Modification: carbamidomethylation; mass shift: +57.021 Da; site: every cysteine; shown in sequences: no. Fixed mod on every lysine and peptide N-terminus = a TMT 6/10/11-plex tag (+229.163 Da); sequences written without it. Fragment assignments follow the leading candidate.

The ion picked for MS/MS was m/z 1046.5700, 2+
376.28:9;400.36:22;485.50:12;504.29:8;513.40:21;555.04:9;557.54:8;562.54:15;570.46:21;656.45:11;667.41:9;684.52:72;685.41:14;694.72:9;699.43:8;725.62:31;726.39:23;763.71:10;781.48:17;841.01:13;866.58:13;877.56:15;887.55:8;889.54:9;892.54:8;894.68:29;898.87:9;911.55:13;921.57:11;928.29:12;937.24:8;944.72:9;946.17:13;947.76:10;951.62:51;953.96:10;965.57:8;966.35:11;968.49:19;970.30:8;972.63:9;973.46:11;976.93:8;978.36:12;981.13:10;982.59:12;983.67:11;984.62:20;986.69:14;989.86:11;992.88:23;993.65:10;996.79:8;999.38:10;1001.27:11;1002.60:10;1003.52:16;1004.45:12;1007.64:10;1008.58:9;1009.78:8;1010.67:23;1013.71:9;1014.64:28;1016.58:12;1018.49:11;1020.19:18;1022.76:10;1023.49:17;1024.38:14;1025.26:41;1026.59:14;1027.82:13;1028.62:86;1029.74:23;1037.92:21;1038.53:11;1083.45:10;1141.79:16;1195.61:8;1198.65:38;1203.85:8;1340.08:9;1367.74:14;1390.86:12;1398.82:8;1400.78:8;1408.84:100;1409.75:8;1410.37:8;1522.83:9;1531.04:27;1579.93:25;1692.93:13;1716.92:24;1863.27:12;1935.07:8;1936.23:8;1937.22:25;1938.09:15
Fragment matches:
376.28 → y1
400.36 → b2
485.50 → a3
513.40 → b3
562.54 → y2
570.46 → b4
656.45 → y8 2+ or a5
667.41 → b5-NH3
684.52 → b5
685.41 → b5 13C
725.62 → y3
781.48 → b6
877.56 → b7-NH3
894.68 → b7
951.62 → y5
1037.92 → precursor-H2O 2+
1141.79 → b9
1198.65 → y7
1367.74 → b11
1408.84 → y9
1409.75 → y9 13C
1522.83 → y10
1579.93 → y11
1692.93 → y12
1716.92 → b13
Possible peptides:
#1 GLLGNPICSPEYWK | high
Mods: only the fixed ones
Formula: C91[13C]8H152N20[15N]2O25S
Calculated mass: 2091.1229 Da
Precursor error: +1.2 ppm
Cleavages seen: 10 of 13
Protein: Prostaglandin G/H synthase 1 (Ptgs1, P22437)
Protein's organism: Mus musculus
Precursor neutral mass: 2091.125 Da
Residues the ladder does not order: G1-L2, C8-S9, P10-E11

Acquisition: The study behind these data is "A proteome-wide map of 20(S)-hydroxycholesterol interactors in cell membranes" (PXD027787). Taxon: Mus musculus. The sample: strain: NIH3T3; material: cell lysate; extract: biotinylated 20(S)-hydroxycholesterol probe pulldown; method: TMT10plex labelling, real-time search. Protease: trypsin. The fragmentation method was CID. Fragment masses are of low resolution, good to about 0.5 m/z.